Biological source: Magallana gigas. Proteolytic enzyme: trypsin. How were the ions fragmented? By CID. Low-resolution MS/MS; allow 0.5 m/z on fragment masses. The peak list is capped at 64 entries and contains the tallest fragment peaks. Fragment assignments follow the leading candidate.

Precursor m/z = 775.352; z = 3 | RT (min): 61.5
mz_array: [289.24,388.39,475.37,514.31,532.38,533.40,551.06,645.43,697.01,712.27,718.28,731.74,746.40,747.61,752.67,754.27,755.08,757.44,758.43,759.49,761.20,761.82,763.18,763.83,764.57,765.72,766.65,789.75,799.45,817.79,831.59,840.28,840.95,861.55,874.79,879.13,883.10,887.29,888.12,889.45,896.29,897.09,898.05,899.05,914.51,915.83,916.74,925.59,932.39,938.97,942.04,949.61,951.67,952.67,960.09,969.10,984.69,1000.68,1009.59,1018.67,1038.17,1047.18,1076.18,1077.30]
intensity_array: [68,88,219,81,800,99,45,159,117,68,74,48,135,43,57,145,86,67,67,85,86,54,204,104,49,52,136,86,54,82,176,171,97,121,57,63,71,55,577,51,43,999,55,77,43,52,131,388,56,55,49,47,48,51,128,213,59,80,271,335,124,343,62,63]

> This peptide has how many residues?
Number of residues: 21.

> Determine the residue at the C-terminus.
R, that is, arginine.

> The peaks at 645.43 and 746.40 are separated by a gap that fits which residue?
The spacing comes out at 100.97. That corresponds to threonine (T), residue mass 101.05.

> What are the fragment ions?
289.24 y3
388.39 y4
475.37 y5
514.31 y6-H2O
532.38 y6
533.40 y6 13C
645.43 y7
697.01 b11^2
746.40 y8
754.27 b12^2
761.20 y15^2
789.75 b13^2
799.45 y9-H2O
831.59 b14-H2O^2
840.28 b14^2
888.12 b15-H2O^2
897.09 b15^2
914.51 y10-H2O
925.59 b16^2
942.04 y18^2
960.09 b17-H2O^2
969.10 b17^2
1009.59 b18-H2O^2
1018.67 b18^2
1038.17 b19-H2O^2
1047.18 b19^2

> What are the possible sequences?
MFYHQPSDAEWDATLGSVGGR
Probability correct: 99%

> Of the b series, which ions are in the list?
b11, b12, b13, b14, b15, b16, b17, b18 and b19.